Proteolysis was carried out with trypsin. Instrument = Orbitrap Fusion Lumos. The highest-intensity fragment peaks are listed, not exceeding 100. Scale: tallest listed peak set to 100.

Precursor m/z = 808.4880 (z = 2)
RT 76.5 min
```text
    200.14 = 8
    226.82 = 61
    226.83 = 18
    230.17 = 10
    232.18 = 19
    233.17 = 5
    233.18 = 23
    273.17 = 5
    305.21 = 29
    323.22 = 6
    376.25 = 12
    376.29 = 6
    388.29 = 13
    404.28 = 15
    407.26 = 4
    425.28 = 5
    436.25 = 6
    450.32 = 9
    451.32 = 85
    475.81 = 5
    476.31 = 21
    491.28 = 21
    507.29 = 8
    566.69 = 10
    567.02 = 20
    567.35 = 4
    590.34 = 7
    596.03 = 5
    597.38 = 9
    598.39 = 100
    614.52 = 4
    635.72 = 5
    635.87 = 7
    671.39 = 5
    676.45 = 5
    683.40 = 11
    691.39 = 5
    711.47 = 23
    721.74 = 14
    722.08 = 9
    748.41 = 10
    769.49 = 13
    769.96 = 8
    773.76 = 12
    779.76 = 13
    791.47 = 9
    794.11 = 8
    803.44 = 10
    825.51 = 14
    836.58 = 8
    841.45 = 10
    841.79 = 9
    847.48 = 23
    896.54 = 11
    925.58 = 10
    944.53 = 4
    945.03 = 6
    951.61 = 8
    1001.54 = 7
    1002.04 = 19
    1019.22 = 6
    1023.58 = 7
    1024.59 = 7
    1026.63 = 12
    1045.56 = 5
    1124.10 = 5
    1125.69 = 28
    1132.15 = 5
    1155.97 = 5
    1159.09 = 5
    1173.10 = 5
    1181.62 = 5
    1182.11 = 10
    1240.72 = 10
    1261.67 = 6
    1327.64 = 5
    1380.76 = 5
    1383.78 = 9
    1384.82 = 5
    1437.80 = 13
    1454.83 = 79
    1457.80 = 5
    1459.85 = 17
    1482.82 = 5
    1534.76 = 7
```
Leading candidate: [+304.2071]-ADVTGVPTLLVAR
Reliability: probable, 90%
Alternative assignments: none
Formula: C66[13C]7H127N17[15N]2O21 | Calculated monoisotopic mass: 1614.9629 Da | Intensity explained: 16% | Backbone bonds with an ion: 7 of 12 | Specificity: one end was not made by the enzyme
Fragment ions:
tag ion: 305.21
b1: 376.25
b2: 491.28
b3: 590.34
b4: 691.39
b5: 748.41
y7: 769.49
b6: 847.48
y9: 925.58
b7: 944.53
y10: 1026.63
y11: 1125.69
y12: 1240.72